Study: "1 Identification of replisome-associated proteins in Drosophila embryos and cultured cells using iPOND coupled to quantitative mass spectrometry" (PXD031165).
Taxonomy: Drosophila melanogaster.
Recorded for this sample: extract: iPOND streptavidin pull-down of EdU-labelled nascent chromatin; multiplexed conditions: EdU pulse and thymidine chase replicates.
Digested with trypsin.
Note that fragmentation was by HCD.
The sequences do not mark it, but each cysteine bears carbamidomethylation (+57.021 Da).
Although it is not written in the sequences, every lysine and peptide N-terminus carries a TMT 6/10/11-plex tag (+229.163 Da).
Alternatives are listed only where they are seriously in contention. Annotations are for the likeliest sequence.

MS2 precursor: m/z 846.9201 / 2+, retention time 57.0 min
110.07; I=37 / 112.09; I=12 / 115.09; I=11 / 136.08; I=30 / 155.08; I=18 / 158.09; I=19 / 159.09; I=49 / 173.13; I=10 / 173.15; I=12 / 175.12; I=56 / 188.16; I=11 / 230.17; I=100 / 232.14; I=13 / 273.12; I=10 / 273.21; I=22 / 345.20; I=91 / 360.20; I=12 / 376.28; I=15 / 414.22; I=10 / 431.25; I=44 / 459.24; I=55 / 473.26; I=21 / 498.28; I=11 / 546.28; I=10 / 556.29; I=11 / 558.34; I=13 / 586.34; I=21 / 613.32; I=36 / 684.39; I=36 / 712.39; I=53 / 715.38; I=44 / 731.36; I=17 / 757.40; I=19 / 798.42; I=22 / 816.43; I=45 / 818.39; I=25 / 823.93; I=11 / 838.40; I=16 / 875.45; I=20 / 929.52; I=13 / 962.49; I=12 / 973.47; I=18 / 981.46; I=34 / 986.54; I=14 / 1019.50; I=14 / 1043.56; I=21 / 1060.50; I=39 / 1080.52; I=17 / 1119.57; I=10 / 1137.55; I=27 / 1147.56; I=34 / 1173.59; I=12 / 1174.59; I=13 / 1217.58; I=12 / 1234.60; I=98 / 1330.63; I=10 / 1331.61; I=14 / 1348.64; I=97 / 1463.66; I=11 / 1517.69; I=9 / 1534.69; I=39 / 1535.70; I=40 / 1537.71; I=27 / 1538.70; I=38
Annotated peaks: immonium R-NH3 (112.09), immonium Y (136.08), internal-PG (155.08), y1-NH3 (158.09), immonium W (159.09), y1 (175.12), tag ion (230.17), y2 (232.14), internal-SGQ (273.12), b1 (345.20), y3 (360.20), a2 (431.25), b2 (459.24), y4 (546.28), b3 (556.29), b4 (613.32), a5 (684.39), b5 (712.39), y6 (731.36), y7 (818.39), parent-NH3^2 (838.40), b6 (875.45), b7 (962.49), y8 (981.46), b8 (1019.50), y9 (1080.52), a9 (1119.57), y10 (1137.55), b9 (1147.56), y11-NH3 (1217.58), y11 (1234.60), y12-H2O (1330.63), y12-NH3 (1331.61), y12 (1348.64)
Putative peptide: DNPGVYSGQWQGR (prob. 0.99)
Elemental formula: C71[13C]4H110N21[15N]O23
Monoisotopic mass: 1691.8219 Da
Mass error: +2.2 ppm
Explained intensity: 64%
Bond coverage: 12 of 12
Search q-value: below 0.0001
Protein match: aldehyde dehydrogenase (NAD(+)) (Aldh7A1, Q8SXQ1)
Order not shown by the fragments: none